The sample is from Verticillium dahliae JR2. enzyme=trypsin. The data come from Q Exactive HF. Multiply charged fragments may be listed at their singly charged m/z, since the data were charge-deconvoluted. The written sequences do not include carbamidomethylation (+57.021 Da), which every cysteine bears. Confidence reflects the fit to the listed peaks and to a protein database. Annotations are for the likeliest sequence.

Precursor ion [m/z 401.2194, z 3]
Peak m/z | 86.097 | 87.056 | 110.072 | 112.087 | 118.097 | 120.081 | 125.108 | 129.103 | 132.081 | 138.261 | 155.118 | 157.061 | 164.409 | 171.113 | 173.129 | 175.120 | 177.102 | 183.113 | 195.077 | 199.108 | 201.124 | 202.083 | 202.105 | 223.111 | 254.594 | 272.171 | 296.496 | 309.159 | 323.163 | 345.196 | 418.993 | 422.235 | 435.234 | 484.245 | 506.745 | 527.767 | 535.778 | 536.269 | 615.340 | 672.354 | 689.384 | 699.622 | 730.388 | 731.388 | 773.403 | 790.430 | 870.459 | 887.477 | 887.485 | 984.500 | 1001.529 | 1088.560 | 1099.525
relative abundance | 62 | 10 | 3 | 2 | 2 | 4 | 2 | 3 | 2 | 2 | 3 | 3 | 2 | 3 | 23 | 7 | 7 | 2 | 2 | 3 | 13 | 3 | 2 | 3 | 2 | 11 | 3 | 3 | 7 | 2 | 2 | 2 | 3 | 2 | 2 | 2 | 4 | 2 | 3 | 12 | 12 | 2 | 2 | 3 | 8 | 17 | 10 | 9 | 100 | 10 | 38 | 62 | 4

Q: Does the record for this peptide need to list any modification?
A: None.

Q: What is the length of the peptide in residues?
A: A total of 11 residues.

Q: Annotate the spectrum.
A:
m/z 86.10: imm L/I
m/z 87.06: imm N
m/z 112.09: imm R-17
m/z 120.08: imm F
m/z 171.11: internal PT-28
m/z 173.13: a2
m/z 175.12: y1
m/z 183.11: b2-18
m/z 199.11: internal PT
m/z 201.12: b2
m/z 202.08: internal SN
m/z 272.17: y2
m/z 345.20: y6^2
m/z 535.78: y10-18^2
m/z 536.27: y10-17^2
m/z 615.34: y5-17
m/z 672.35: y6-17
m/z 689.38: y6
m/z 773.40: y7-17
m/z 790.43: y7
m/z 870.46: y8-17
m/z 887.49: y8
m/z 984.50: y9-17
m/z 1001.53: y9
m/z 1088.56: y10

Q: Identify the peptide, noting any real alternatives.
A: {"LSNPTGGFRPR": "99%"}

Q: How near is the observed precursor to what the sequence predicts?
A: Theoretical m/z = 401.2194, thus error = 0.0 ppm.

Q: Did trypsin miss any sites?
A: Zero missed sites.

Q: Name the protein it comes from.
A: 60S ribosomal protein L7 (VDGE_10311, A0A444RPT3), residues 227 to 237 (not unique: other genes encoding it, 1).